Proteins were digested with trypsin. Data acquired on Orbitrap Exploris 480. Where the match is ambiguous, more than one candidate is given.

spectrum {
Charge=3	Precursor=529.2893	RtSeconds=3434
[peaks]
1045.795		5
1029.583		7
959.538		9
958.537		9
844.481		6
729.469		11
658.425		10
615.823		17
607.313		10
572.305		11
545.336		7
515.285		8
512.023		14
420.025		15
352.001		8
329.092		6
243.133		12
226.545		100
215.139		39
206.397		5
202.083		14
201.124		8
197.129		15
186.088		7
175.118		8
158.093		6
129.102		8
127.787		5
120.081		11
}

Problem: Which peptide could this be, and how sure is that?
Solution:
1) ELISNANDALEKLR, 0.99

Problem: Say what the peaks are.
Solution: y1 = 175.118, y4 = 545.336, y5 = 658.425, y6 = 729.469, y7 = 844.481, y8 = 958.537, y9 = 1029.583, y9 2+ = 515.285, y10 2+ = 572.305, y11 2+ = 615.823, b2 = 243.133, y1-NH3 = 158.093, y11-NH3 2+ = 607.313, a2 = 215.139, internal NA = 186.088, internal IS = 201.124, internal SN = 202.083, y8 M+1 = 959.538

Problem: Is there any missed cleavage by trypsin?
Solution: Number missed: 1, directly after K12.

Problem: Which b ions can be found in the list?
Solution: b2.